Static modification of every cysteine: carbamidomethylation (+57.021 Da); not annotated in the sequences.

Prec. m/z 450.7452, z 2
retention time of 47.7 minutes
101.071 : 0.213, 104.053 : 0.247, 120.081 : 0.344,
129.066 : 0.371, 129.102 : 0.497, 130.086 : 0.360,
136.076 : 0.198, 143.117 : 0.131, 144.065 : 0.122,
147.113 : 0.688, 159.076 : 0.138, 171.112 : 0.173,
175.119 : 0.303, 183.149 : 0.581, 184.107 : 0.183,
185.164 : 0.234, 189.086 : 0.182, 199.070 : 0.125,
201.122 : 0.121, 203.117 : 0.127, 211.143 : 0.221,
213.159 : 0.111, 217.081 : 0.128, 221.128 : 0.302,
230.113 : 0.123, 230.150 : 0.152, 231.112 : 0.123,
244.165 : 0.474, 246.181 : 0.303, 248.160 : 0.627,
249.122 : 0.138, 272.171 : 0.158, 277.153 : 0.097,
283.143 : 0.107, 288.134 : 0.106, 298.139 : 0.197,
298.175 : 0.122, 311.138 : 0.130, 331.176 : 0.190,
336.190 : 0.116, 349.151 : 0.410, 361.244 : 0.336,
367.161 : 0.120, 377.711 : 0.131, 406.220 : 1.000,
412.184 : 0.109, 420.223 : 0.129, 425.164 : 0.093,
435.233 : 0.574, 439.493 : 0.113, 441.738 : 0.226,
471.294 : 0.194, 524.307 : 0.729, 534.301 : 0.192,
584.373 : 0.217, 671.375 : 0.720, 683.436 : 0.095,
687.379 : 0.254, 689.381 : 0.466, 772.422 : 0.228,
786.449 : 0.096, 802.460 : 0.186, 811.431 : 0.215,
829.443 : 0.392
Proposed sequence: AGTFYLTK, near certain, 99%
Modifications: none; Monoisotopic mass: 899.4753 Da; Share of listed intensity explained: 53%; Cleavages seen: 7 of 7; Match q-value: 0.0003; Observed mass: 899.476 Da; Order taken from the database: none
Annotated peaks: 101.071 [a2], 120.081 [Imm-F], 129.066 [b2], 129.102 [y1-H2O], 130.086 [y1-NH3], 136.076 [Imm-Y], 147.113 [y1], 159.076 [GT internal], 221.128 [TF-CO internal], 230.113 [b3], 230.150 [y2-H2O], 231.112 [TF-H2O internal], 248.160 [y2], 249.122 [TF internal], 277.153 [YL internal], 283.143 [FY-CO internal], 311.138 [FY internal], 336.190 [y5^2+], 361.244 [y3], 377.711 [y6-H2O^2+], 406.220 [y7-H2O^2+], 412.184 [TFY internal], 441.738 [p-H2O^2+], 524.307 [y4], 671.375 [y5], 772.422 [y6], 811.431 [y7-H2O], 829.443 [y7]

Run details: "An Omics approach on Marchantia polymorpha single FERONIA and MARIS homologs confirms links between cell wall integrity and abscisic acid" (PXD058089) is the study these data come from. The sample analysed here came from Marchantia polymorpha. Sample details: run type: fraction series; material: thallus with rhizoids; pooled conditions: Tak-1, Tak-2, Mpfer-1, Mpmri-1; extract: strong cation exchange fractionation; fraction: SCX fraction 6. The proteins underwent trypsin digestion. Acquired on Q Exactive Plus with HCD.